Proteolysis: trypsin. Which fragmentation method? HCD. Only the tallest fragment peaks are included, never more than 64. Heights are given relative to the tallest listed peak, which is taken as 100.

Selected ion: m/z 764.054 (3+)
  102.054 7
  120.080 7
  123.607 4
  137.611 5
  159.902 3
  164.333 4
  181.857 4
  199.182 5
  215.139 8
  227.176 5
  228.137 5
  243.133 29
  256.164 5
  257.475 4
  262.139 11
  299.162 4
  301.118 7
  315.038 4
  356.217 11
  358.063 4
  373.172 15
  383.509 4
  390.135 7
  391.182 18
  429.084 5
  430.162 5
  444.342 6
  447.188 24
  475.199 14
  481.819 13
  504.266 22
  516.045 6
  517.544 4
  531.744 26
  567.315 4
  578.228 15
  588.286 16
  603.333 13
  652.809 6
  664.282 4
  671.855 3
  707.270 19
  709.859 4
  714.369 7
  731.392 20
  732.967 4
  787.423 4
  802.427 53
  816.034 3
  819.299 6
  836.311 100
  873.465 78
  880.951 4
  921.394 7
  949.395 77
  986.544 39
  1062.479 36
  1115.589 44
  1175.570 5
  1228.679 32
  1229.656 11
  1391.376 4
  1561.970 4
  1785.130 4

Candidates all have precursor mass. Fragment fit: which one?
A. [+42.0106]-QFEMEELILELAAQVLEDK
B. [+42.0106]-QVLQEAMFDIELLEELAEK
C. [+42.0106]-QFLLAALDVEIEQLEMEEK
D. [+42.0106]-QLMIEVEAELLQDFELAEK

Select A ([+42.0106]-QFEMEELILELAAQVLEDK).

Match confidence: firm, 99%
Fragment assignments:
102.054	immonium E
120.080	immonium F
199.182	LI-CO internal
215.139	EL-CO internal
227.176	LI internal
243.133	EL internal
256.164	LAA internal
262.139	y2
301.118	b2-NH3
356.217	ELI internal
373.172	y3-H2O
390.135	EME internal
391.182	y3
430.162	b3-NH3
447.188	b3
504.266	y4
578.228	b4
603.333	y5
707.270	b5
714.369	y6-NH3
731.392	y6
802.427	y7
836.311	b6
873.465	y8
949.395	b7
986.544	y9
1062.479	b8
1115.589	y10
1175.570	b9
1228.679	y11